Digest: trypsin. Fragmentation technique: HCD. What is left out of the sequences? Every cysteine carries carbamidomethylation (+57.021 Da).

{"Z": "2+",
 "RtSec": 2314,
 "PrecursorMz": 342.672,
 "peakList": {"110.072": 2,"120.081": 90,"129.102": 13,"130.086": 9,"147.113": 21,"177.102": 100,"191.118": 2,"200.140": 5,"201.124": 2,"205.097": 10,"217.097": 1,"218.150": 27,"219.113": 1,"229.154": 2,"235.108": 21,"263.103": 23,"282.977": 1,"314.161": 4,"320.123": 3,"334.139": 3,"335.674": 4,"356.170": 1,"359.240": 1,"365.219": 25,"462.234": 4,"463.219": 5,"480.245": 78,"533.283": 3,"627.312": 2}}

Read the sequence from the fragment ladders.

Precursor m/z 342.672 at 2+ works out to 683.329 Da neutral mass.

The y-ion series, read from the C-terminus, with a start of 19.018 (water plus a proton):
y1 147.113: +128.095 = K
y2 218.150: +71.037 = A
y3 365.219: +147.069 = F
y4 480.245: +115.026 = D
y5 627.312: +147.067 = F
MH+ exceeds the last y ion by 57.02, corresponding to G

The b ladder begins at 1.007 (a proton) and is read from the N-terminus:
b2 205.097: +204.090 = a gap that could be F + G
b3 320.123: +115.026 = D
What is left from the last b ion to MH+ less water: 346.20 = a gap, not read here

Spectrum assigned to GFDFAK (calc. 683.328 Da).

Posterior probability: 99%
Peak assignments:
147.113	y1
218.150	y2
365.219	y3
480.245	y4
627.312	y5
314.161	y5++
205.097	b2
320.123	b3
129.102	y1-H2O
130.086	y1-NH3
200.140	y2-H2O
201.124	y2-NH3
462.234	y4-H2O
463.219	y4-NH3
177.102	a2
191.118	int(FA-CO)
219.113	int(FA)
235.108	int(FD-CO)
263.103	int(FD)
334.139	int(DFA)
120.081	immonium F